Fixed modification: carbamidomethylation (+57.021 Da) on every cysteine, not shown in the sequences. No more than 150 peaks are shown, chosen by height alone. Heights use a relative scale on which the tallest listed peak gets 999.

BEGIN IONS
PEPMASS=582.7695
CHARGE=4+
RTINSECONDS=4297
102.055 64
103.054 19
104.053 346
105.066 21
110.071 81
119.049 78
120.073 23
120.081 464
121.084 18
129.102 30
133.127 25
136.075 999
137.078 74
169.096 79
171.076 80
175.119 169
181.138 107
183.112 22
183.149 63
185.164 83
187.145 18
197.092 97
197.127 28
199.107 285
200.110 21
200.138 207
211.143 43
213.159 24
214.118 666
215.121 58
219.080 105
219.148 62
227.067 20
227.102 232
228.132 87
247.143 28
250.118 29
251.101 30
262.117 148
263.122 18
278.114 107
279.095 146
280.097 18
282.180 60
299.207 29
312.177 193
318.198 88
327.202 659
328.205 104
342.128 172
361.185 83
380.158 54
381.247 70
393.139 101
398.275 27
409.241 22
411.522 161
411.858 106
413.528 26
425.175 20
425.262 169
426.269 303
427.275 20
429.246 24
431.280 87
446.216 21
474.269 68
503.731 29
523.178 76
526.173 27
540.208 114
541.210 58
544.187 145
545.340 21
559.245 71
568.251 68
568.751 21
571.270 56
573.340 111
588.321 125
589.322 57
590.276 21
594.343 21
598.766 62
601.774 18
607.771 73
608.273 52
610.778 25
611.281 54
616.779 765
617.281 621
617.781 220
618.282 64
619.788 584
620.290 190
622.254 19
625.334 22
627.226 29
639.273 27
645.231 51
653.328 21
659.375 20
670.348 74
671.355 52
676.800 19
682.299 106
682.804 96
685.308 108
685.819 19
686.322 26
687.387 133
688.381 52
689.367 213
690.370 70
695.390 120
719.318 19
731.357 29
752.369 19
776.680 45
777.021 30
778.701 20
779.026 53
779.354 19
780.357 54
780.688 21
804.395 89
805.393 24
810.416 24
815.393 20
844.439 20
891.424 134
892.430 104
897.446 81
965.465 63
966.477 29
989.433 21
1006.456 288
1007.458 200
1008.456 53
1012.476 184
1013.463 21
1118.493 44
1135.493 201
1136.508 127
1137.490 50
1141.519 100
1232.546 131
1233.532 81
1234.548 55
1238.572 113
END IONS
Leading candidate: VNIVFNYDMPEDSDTYLHR - confident, 99%
PTMs: none; Elemental formula: C103H150N26O34S; Mass error: -1.7 ppm; Explained intensity: 74%; Bond coverage: 16 of 18; Organism: Homo sapiens; Observed mass: 2327.049 Da; Order not shown by the fragments: V1-N2, Y7-D8
What each peak is: E immonium at 102.055, M immonium at 104.053, H immonium at 110.071, F immonium at 120.081, F immonium isotope at 121.084, Y immonium at 136.075, Y immonium isotope at 137.078, y1 at 175.119, internal IV-CO at 185.164, b2-NH3 at 197.092, internal PE-CO at 199.107, internal PE-CO isotope at 200.110, internal NI-CO at 200.138, internal IV at 213.159, b2 at 214.118, b2 isotope at 215.121, internal VF-CO at 219.148, internal PE at 227.102, internal NI at 228.132, internal VF at 247.143, internal NY-CO at 250.118, internal YD-CO at 251.101, internal FN at 262.117, internal FN isotope at 263.122, internal NY at 278.114, internal YD at 279.095, internal YD isotope at 280.097, a3 at 299.207, y2 at 312.177, b3 at 327.202, b3 isotope at 328.205, internal PED at 342.128, internal VFN at 361.185, internal NYD at 393.139, a4 at 398.275, b4-NH3 at 409.241, y10³⁺ at 411.522, y10³⁺ isotope at 411.858, y3 at 425.262, b4 at 426.269, b4 isotope at 427.275, y7²⁺ at 446.216, internal NIVF at 474.269, y8²⁺ at 503.731, internal FNYD at 540.208, internal FNYD isotope at 541.210, internal PEDSD at 544.187, a5 at 545.340, y9-H2O²⁺ at 559.245, y9²⁺ at 568.251, y9²⁺ isotope at 568.751, b5 at 573.340, y4 at 588.321, y4 isotope at 589.322, y10-H2O²⁺ at 607.771, y10-H2O²⁺ isotope at 608.273, y10²⁺ at 616.779, y10²⁺ isotope at 617.281, y10²⁺ 2nd isotope at 617.781, y10²⁺ 3rd isotope at 618.282, internal PEDSDT at 645.231, b6-NH3 at 670.348, b6-NH3 isotope at 671.355, y11²⁺ at 682.299, y11²⁺ isotope at 682.804, b6 at 687.387, y5 at 689.367, y5 isotope at 690.370, y6 at 804.395, y6 isotope at 805.393, y7 at 891.424, y7 isotope at 892.430, b8 at 965.465, b8 isotope at 966.477, y8-NH3 at 989.433, y8 at 1006.456, y8 isotope at 1007.458, y8 2nd isotope at 1008.456, y9 at 1135.493, y10 at 1232.546

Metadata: Sample from Homo sapiens. Recorded for this sample: extract: whole proteome; method: triplex SILAC (light/medium/heavy), basic reversed-phase fractionation, Q Exactive; silac mix: light lenalidomide 1 uM, medium lenalidomide 10 uM, heavy DMSO; fraction: 06. Enzyme used for proteolysis: trypsin. Fragmentation used: HCD.